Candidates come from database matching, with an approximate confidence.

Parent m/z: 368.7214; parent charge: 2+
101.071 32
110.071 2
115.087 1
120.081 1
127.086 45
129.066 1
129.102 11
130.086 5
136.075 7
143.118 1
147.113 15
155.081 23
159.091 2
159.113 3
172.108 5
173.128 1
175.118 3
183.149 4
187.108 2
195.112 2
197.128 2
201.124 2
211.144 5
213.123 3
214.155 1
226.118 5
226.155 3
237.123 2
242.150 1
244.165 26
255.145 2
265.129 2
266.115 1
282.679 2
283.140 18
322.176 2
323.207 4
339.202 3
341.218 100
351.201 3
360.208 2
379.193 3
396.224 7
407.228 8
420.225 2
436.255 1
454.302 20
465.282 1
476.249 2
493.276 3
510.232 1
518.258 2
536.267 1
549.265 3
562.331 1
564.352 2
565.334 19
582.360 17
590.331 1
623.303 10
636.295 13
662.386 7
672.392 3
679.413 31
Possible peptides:
  GPQLPPK (prob. 90%)
Modifications: none
Elemental formula: C34H57N9O9
Theoretical neutral mass: 735.4279 Da
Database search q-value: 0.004
Observed mass: 735.428 Da
Residues whose order the peaks leave open: none
Peak annotations: immonium Q (101.071); a2 (127.086); y1-H2O (129.102); y1-NH3 (130.086); y1 (147.113); b2 (155.081); LP-CO internal (183.149); PP internal (195.112); LP internal (211.144); QL-CO internal (214.155); PQ internal (226.118); y2-H2O (226.155); QL internal (242.150); y2 (244.165); a3 (255.145); b3-H2O (265.129); b3-NH3 (266.115); b3 (283.140); y3-H2O (323.207); PQL internal (339.202); y3 (341.218); prec-NH3^2+ (360.208); b4-NH3 (379.193); b4 (396.224); PQLP internal (436.255); y4 (454.302); a5 (465.282); b5-NH3 (476.249); b5 (493.276); a6 (562.331); y5-NH3 (565.334); y5 (582.360); b6 (590.331); y6-NH3 (662.386); y6 (679.413)

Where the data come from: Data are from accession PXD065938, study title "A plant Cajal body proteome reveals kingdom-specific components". The specimen is from Nicotiana benthamiana. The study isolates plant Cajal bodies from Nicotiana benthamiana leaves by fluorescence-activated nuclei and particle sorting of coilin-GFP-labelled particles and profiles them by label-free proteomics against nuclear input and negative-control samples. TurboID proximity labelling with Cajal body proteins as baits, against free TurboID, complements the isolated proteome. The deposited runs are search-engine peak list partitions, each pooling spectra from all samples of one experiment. Sample conditions: material: leaf nuclear fractions and isolated Cajal bodies; extract: fluorescence-activated sorted nuclei and particles, crosslink reversed; method: label-free, Orbitrap Exploris 480, top20 HCD; pooled peak list. Proteins were proteolysed with trypsin. Multiply charged fragments may be listed at their singly charged m/z, since the data were charge-deconvoluted.